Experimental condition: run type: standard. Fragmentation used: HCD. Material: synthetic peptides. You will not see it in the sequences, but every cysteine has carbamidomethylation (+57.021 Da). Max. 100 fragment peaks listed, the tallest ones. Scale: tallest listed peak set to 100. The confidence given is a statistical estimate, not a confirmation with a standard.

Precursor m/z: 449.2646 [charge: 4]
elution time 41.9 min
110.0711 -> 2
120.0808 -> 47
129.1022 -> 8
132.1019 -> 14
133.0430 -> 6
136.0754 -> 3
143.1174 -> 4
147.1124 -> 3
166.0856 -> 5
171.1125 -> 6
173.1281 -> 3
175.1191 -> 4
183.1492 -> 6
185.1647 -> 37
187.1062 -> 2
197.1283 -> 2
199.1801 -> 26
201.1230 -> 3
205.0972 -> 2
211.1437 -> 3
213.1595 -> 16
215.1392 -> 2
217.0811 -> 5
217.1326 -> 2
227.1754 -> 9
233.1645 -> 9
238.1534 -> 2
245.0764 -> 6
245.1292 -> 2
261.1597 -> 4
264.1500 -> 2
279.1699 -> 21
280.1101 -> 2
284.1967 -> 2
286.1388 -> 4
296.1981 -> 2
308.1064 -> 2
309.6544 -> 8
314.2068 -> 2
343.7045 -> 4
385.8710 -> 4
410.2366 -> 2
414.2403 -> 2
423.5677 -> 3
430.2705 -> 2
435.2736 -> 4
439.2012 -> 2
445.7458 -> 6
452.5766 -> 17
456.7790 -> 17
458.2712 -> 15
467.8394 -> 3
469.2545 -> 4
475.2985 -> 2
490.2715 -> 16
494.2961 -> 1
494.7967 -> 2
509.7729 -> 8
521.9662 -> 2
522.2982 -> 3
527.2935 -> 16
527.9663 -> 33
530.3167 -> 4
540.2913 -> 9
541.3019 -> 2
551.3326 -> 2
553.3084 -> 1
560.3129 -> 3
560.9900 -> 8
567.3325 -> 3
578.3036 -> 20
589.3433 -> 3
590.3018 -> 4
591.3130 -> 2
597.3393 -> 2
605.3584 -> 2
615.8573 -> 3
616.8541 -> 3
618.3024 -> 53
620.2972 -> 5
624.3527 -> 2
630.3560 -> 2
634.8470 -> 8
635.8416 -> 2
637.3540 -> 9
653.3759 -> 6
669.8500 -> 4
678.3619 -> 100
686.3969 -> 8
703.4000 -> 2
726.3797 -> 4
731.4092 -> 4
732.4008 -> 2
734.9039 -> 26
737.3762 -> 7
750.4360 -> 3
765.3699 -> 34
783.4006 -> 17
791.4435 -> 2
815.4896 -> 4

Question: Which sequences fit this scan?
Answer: LVLISLHQPRSDIFR
Probability: 99%

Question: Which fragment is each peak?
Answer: 175.1191 is y1, 435.2736 is y3, 445.7458 is y7²⁺, 509.7729 is y8²⁺, 578.3036 is y9²⁺, 385.8710 is y9³⁺, 634.8470 is y10²⁺, 423.5677 is y10³⁺, 678.3619 is y11²⁺, 452.5766 is y11³⁺, 734.9039 is y12²⁺, 490.2715 is y12³⁺, 791.4435 is y13²⁺, 527.9663 is y13³⁺, 560.9900 is y14³⁺, 213.1595 is b2, 620.2972 is y5-NH3, 669.8500 is y11-NH3²⁺, 185.1647 is a2, 173.1281 is internal-IS-CO, 199.1801 is internal-LI-CO, 201.1230 is internal-IS, 227.1754 is internal-LI, 233.1645 is internal-IF-CO, 261.1597 is internal-IF, 296.1981 is internal-LIS-H2O, 314.2068 is internal-LIS, 469.2545 is internal-QPRS, 110.0711 is imm H, 120.0808 is imm F

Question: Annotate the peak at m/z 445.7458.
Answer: For m/z 445.7458, the assignment is y7²⁺: the last 7 residues (PRSDIFR), charge 2+.

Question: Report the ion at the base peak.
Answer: m/z 678.3619, ion y11²⁺, the last 11 residues (SLHQPRSDIFR), charge 2+.

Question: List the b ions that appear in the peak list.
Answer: b2.

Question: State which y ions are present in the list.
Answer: y1, y3, y7, y8, y9, y10, y11, y12, y13 and y14.